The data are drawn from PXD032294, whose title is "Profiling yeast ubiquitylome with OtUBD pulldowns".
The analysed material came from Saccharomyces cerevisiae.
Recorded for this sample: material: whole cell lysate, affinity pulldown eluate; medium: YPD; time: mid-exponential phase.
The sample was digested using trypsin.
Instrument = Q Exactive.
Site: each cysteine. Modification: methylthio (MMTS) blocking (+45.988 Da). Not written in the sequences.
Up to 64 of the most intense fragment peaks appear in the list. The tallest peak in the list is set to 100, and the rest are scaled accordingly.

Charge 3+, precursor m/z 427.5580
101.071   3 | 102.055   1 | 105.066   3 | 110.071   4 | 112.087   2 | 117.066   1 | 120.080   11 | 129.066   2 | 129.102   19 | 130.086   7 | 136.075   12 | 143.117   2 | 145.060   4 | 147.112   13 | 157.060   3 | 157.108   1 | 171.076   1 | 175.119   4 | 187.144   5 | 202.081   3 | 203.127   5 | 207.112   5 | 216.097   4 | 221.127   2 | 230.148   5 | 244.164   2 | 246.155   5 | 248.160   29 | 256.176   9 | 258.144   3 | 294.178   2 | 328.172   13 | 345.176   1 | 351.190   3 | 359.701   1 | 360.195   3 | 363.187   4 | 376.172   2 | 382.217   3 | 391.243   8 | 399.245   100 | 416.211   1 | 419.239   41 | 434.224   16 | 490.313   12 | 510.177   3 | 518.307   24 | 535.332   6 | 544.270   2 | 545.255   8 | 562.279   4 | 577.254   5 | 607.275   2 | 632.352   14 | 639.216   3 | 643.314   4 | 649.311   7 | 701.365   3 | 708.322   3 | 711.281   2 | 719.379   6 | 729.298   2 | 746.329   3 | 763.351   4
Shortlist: {"RVYVNSQADTK": "99%"}
Mods: none; Formula: C54H89N17O19; Mass error: +0.1 ppm; Intensity explained: 58%; Bond coverage: 9 of 10; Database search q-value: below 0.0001; Source protein: Imidazole glycerol phosphate synthase hisHF (HIS7, P33734); Residues: 407-417; Precursor neutral mass: 1279.652 Da; Order taken from the database: R1-V2
Labelled peaks: Q immonium at 101.071; R-NH3 immonium at 112.087; b2-NH3 2+ at 120.080; y1-H2O at 129.102; y1-NH3 at 130.086; Y immonium at 136.075; y1 at 147.112; internal NS at 202.081; internal SQ at 216.097; y2-H2O at 230.148; y2 at 248.160; b2 at 256.176; y3-H2O at 345.176; b6-H2O 2+ at 351.190; b6 2+ at 360.195; y3 at 363.187; a3 at 391.243; y4-H2O at 416.211; b3 at 419.239; y4 at 434.224; a4 at 490.313; b4 at 518.307; y5-H2O at 544.270; y5-NH3 at 545.255; y5 at 562.279; b5 at 632.352; y6 at 649.311; b6-H2O at 701.365; b6 at 719.379; y7-NH3 at 746.329; y7 at 763.351